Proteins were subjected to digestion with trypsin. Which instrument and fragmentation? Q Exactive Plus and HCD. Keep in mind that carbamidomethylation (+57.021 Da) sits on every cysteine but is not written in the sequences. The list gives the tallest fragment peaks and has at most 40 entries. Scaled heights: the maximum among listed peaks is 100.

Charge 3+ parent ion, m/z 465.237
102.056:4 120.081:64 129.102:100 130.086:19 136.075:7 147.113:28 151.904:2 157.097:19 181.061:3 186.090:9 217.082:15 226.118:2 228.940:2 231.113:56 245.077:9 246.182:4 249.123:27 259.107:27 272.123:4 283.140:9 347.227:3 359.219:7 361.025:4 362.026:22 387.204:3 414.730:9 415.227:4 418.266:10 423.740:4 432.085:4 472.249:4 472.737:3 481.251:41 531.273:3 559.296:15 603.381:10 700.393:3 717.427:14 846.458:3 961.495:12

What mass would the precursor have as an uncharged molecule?
Evaluating 3 × (m/z − 1.00728) gives 1392.689 Da.

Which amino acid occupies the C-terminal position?
Lysine, symbol K.

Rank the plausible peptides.
EFGVDENGKATVK
Estimated confidence: very high, 99%
Competing matches: none

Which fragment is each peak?
a1 (102.056), imm(F) (120.081), y1-H2O (129.102), y1-NH3 (130.086), y1 (147.113), int. GV (157.097), int. DE-CO (217.082), int. DE (245.077), y2 (246.182), a2 (249.123), b2-H2O (259.107), int. GVD (272.123), y3 (347.227), y7++ (359.219), y8-H2O++ (414.730), y8-NH3++ (415.227), y4 (418.266), y8++ (423.740), y9-H2O++ (472.249), y9-NH3++ (472.737), y9++ (481.251), y11++ (559.296), y6 (603.381), y7-NH3 (700.393), y7 (717.427), y9 (961.495)

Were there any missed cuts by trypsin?
Total missed: 1 (after K9).

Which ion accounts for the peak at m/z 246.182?
Peak m/z 246.182 -> y2: the last 2 residues (VK), charge 1+.